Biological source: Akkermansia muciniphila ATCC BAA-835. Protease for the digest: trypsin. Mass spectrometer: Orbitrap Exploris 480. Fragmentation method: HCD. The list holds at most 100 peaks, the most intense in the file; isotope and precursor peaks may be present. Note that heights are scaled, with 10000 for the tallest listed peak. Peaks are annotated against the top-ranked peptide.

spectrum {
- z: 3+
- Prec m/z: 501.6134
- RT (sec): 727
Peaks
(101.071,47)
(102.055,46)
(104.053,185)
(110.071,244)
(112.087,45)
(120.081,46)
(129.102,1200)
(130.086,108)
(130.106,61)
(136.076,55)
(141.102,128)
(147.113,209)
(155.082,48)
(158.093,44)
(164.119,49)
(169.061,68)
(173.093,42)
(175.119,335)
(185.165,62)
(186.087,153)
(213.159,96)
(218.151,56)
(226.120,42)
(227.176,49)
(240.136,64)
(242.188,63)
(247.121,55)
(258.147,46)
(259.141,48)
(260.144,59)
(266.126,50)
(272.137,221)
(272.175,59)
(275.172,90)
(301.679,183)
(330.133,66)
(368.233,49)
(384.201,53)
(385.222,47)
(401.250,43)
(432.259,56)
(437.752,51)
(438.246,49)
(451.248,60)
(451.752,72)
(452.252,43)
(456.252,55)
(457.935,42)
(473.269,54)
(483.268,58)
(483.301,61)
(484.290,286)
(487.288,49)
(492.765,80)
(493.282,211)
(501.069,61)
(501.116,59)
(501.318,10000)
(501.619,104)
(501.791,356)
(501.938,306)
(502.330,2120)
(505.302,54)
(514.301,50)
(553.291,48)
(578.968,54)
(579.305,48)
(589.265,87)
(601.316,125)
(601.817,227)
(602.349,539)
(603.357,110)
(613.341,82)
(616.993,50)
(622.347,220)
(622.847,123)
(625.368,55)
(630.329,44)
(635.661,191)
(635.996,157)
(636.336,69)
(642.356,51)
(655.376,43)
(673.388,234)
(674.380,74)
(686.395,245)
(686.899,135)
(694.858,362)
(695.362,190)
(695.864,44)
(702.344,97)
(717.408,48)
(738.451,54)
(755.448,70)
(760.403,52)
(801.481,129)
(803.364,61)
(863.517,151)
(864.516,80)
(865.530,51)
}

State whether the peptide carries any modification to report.
No modifications to list.

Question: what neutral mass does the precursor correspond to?
1501.818 Da, where the mass equals 3 times (m/z − 1.00728).

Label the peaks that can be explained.
mz,ion
147.113,y1
505.302,y5
602.349,y6
301.679,y6++
673.388,y7
801.481,y8
401.250,y8++
622.347,y12++
686.395,y13++
457.935,y13+++
260.144,b2
589.265,b5
702.344,b6
451.248,b8++
129.102,y1-H2O
130.086,y1-NH3
242.188,y2-H2O
487.288,y5-H2O
655.376,y7-H2O
613.341,y12-H2O++
186.087,b3-H2O++
226.120,int APG
102.055,Imm-E
104.053,Imm-M
130.106,y1-H2O isotope
603.357,y6 isotope
622.847,y12++ isotope
686.899,y13++ isotope

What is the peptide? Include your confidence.
MKEEAIKAPGSTIK
Match confidence: 99%
Alternatives: none in contention